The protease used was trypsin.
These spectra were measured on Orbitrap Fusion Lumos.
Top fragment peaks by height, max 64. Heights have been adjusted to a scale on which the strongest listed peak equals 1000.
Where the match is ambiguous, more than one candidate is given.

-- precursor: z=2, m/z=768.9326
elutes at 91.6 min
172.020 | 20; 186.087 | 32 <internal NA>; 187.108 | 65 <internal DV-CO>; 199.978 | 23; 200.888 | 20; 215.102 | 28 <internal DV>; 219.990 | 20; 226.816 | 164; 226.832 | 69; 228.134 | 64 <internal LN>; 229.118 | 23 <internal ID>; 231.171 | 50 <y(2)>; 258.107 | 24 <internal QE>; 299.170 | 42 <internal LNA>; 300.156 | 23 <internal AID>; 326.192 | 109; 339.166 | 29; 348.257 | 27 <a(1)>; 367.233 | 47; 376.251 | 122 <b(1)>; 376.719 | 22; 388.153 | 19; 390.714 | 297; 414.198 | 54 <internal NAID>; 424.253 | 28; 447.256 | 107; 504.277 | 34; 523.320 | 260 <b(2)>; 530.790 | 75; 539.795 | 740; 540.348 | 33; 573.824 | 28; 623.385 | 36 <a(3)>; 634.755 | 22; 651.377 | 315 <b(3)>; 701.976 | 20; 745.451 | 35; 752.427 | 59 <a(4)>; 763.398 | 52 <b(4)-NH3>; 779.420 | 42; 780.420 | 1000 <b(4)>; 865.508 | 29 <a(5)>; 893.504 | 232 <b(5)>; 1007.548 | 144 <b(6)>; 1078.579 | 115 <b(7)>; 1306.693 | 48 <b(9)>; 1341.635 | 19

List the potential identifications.
#1 [+304.2071]-AFQELNAIDVL (very strong)

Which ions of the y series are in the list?
y2.

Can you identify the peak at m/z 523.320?
It is b(2) at m/z 523.320: the first 2 residues (AF), charge 1+.

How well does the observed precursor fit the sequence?
The theoretical value, m/z 768.9333, yields a relative error of -0.9 ppm.

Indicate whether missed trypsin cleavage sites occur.
None present.